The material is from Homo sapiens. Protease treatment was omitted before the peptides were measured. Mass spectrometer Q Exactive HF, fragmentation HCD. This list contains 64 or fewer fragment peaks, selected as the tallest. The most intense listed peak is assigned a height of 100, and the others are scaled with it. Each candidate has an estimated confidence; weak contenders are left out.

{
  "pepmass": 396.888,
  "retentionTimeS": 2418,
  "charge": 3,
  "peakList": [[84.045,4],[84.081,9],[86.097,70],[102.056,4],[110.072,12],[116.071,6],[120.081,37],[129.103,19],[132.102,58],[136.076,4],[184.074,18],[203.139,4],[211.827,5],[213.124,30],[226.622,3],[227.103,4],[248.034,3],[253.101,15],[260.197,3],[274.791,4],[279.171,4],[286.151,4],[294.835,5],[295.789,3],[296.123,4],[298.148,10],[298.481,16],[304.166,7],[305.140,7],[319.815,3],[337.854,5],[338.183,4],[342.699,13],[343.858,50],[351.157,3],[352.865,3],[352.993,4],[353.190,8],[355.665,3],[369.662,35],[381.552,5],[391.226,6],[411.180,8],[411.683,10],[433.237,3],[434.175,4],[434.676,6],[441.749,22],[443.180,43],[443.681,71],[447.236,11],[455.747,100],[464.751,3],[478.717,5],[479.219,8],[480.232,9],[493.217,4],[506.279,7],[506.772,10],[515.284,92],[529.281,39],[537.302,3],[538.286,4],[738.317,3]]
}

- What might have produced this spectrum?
  1. REKNRPEFL, probability 99%

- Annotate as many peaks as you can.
  455.747 b7^2 | 86.097 imm. L/I | 132.102 y1 | 529.281 b8^2 | 120.081 imm. F | 342.699 b5^2 | 447.236 b7-NH3^2 | 84.081 imm. K-NH3 | 391.226 b6^2 | 102.056 imm. E | 279.171 y2 | 286.151 b2 | 84.045 imm. E-H2O

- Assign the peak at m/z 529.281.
  m/z 529.281 is b8^2: the first 8 residues (REKNRPEF), charge 2+.

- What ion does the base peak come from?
  The peak at m/z 455.747 is assigned to b7^2, which represents the first 7 residues (REKNRPE), charge 2+.

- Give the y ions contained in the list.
  y1 and y2.